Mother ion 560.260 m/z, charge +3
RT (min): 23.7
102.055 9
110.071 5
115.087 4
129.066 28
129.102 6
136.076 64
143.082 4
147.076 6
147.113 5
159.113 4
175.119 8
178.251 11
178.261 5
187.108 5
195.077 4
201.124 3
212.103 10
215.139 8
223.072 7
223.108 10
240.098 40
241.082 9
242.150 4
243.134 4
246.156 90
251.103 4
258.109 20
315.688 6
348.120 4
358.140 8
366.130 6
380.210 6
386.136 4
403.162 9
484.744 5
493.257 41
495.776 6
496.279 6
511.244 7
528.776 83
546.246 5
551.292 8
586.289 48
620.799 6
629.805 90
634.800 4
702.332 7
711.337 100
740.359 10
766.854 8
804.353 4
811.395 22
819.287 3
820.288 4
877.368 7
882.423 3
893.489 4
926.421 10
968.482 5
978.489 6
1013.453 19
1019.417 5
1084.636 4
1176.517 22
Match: EQYSDAPEEIRDAR [99%]
Share of listed intensity explained: 72%; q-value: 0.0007; Observed mass: 1677.758 Da
Annotation:
102.055 9 [a1]
110.071 5 [?]
115.087 4 [?]
129.066 28 [?]
129.102 6 [?]
136.076 64 [Y immonium]
143.082 4 [?]
147.076 6 [?]
147.113 5 [?]
159.113 4 [?]
175.119 8 [y1]
178.251 11 [?]
178.261 5 [?]
187.108 5 [?]
195.077 4 [?]
201.124 3 [?]
212.103 10 [?]
215.139 8 [int(EI-CO)]
223.072 7 [?]
223.108 10 [int(YS-CO)]
240.098 40 [b2-H2O]
241.082 9 [b2-NH3]
242.150 4 [?]
243.134 4 [int(EI)]
246.156 90 [y2]
251.103 4 [int(YS)]
258.109 20 [b2]
315.688 6 [y5²⁺]
348.120 4 [int(YSD-H2O)]
358.140 8 [?]
366.130 6 [int(YSD)]
380.210 6 [y6²⁺]
386.136 4 [?]
403.162 9 [b3-H2O]
484.744 5 [y8-NH3²⁺]
493.257 41 [y8²⁺]
495.776 6 [?]
496.279 6 [?]
511.244 7 [?]
528.776 83 [y9²⁺]
546.246 5 [?]
551.292 8 [?]
586.289 48 [y10²⁺]
620.799 6 [y11-H2O²⁺]
629.805 90 [y11²⁺]
634.800 4 [?]
702.332 7 [y12-H2O²⁺]
711.337 100 [y12²⁺]
740.359 10 [int(PEEIRD)]
766.854 8 [y13-NH3²⁺]
804.353 4 [?]
811.395 22 [?]
819.287 3 [?]
820.288 4 [?]
877.368 7 [?]
882.423 3 [?]
893.489 4 [?]
926.421 10 [?]
968.482 5 [y8-NH3]
978.489 6 [?]
1013.453 19 [?]
1019.417 5 [?]
1084.636 4 [?]
1176.517 22 [?]

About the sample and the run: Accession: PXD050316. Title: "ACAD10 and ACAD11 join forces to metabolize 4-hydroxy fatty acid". Source organism: Homo sapiens. Experimental condition: material: cell lysate affinity pull-down; extract: anti-HA pull-down. The digesting enzyme was trypsin. MS instrument: Orbitrap Fusion Lumos | fragmentation: HCD.